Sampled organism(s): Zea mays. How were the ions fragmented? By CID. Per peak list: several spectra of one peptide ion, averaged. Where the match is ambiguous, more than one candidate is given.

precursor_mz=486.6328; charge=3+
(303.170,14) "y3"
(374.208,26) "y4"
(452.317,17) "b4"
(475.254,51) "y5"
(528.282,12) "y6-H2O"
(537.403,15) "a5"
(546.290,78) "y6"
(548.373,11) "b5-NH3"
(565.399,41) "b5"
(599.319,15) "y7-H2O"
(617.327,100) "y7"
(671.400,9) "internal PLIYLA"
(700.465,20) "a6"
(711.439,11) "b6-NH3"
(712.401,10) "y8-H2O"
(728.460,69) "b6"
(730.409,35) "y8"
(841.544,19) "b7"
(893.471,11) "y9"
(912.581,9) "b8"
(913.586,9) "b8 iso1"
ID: KLPLIYLAATAGAR [99%]
Modifications: none
Chemical formula: C68H116N18O17
Calculated monoisotopic mass: 1456.8766 Da
Share of listed intensity explained: 100%
Bond coverage: 8 of 13
Order not fixed by the main ion series: K1-L4, G12-R14